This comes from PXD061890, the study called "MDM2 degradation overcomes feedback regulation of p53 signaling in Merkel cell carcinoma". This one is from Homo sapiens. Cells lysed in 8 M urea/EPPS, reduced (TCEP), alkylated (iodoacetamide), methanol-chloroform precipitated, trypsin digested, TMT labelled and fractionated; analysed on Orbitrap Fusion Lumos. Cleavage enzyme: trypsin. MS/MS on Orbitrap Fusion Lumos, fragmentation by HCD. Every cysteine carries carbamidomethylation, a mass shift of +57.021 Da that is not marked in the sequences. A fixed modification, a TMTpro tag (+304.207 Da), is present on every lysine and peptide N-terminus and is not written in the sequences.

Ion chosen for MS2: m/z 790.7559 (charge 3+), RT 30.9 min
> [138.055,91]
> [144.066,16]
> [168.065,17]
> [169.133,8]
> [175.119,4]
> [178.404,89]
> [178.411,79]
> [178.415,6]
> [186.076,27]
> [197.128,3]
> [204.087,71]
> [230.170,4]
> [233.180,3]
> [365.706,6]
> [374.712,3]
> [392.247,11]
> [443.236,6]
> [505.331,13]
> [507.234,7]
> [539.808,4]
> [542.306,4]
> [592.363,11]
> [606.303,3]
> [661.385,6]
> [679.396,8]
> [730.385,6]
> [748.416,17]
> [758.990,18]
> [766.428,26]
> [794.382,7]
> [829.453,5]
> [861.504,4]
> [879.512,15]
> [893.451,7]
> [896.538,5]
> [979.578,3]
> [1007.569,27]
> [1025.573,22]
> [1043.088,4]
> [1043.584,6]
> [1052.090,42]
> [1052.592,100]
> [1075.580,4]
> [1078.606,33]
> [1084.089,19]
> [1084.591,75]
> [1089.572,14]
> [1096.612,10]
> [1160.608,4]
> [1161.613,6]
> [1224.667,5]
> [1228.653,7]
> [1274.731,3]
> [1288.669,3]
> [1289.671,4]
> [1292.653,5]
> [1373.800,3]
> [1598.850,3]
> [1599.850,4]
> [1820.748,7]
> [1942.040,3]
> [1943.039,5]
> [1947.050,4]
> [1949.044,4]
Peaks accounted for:
  138.055 ox HexNAc fragment
  144.066 ox HexNAc fragment
  168.065 ox HexNAc-2H2O
  169.133 internal-PV-CO
  175.119 y1
  186.076 ox HexNAc-H2O
  197.128 internal-PV
  204.087 ox HexNAc
  392.247 b1
  443.236 y4-CH4SO
  505.331 b2
  507.234 y4
  542.306 y5-CH4SO
  592.363 b3
  606.303 y5
  661.385 b4-H2O
  679.396 b4
  730.385 y7-CH4SO
  748.416 b5-H2O
  766.428 b5
  794.382 y7
  829.453 y8-CH4SO
  861.504 b6-H2O
  879.512 b6
  893.451 y8
  979.578 a7
  1007.569 b7
  1025.573 y10-CH4SO
  1078.606 b8
  1084.089 Y0++
  1089.572 y10
  1096.612 y11-CH4SO
  1160.608 y11
  1161.613 y11 iso1
  1224.667 y12-CH4SO
  1274.731 b10
  1288.669 y12
  1289.671 y12 iso1
  1373.800 b11
  1598.850 y16-CH4SO
  1599.850 y16-CH4SO iso1
Best match: SLSSSLQAPVVSTVGM[Oxidation]QR with O-linked sugar of composition HexNAc1 (+203.079 Da) (unlocalised)
How sure: 90%